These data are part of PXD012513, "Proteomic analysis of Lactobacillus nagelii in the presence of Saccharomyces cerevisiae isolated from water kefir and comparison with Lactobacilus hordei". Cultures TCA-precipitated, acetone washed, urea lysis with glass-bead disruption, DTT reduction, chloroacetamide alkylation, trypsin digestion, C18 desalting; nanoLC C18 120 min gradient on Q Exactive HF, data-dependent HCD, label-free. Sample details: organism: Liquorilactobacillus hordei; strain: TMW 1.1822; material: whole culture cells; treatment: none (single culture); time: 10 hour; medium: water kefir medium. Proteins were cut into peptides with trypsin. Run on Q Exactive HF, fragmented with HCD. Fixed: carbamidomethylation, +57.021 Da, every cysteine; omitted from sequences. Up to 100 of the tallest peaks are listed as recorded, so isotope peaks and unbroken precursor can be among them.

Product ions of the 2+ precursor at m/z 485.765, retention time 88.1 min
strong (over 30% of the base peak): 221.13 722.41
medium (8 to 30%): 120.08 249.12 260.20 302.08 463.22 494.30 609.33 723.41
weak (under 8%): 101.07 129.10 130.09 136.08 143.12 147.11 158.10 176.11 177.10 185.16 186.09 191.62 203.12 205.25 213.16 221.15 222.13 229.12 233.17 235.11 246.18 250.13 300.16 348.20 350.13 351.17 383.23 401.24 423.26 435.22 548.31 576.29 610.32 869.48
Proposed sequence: TFLDAYLK
Est. probability: 99%
Modified residues: none
Formula: C47H71N9O13
Calculated monoisotopic mass: 969.5171 Da
Explained intensity: 82%
Cleavages seen: 7 of 7
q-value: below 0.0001
Measured neutral mass: 969.515 Da
Fragment annotation: [(147.11, "y1"), (260.20, "y2"), (423.26, "y3"), (494.30, "y4"), (609.33, "y5"), (722.41, "y6"), (869.48, "y7"), (249.12, "b2"), (129.10, "y1-H2O"), (130.09, "y1-NH3"), (221.13, "a2"), (229.12, "LD internal"), (235.11, "AY internal"), (300.16, "LDA internal"), (350.13, "DAY internal"), (463.22, "LDAY internal"), (120.08, "immonium F"), (136.08, "immonium Y"), (222.13, "a2 isotope"), (250.13, "b2 isotope"), (723.41, "y6 isotope")]